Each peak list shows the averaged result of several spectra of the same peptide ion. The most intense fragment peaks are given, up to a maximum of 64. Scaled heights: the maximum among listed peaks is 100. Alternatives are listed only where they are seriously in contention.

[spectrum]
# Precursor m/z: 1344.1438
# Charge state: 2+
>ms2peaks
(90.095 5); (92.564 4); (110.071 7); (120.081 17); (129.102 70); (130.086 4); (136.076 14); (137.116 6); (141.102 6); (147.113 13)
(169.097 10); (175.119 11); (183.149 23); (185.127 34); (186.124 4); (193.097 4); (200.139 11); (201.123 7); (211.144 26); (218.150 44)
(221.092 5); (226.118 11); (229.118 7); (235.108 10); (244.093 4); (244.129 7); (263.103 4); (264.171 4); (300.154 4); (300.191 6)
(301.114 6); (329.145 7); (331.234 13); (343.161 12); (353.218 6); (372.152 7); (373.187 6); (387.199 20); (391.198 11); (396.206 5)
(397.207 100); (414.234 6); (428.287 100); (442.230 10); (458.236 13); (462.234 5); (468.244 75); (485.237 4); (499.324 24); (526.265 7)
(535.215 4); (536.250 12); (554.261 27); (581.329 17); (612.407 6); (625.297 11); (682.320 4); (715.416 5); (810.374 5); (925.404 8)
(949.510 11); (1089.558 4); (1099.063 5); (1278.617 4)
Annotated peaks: 428.287 -> y4, 129.102 -> y1-H2O, 218.150 -> y2, 554.261 -> b4, 499.324 -> y5, 120.081 -> immonium F, 136.076 -> immonium Y, 147.113 -> y1, 331.234 -> y3, 536.250 -> b4-H2O, 625.297 -> b5, 391.198 -> b3, 200.139 -> y2-H2O, 235.108 -> a2, 925.404 -> b8, 372.152 -> AGQD internal, 201.123 -> y2-NH3, 526.265 -> a4, 300.191 -> IVS internal, 353.218 -> APLA internal, 301.114 -> GQD internal, 373.187 -> b3-H2O, 612.407 -> y6, 414.234 -> IVSN internal, 810.374 -> b7, 715.416 -> y7, 263.103 -> b2, 130.086 -> y1-NH3, 1278.617 -> y12, 682.320 -> b6
Likeliest peptide: FDKYAGQDIVSNASC(cam)TTNCLAPLAK - confident
Formula: C115H183N31O39S2 | Bonds covered: 15 of 24 | Species: Escherichia coli

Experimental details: Species: Escherichia coli. Dissociation method: HCD.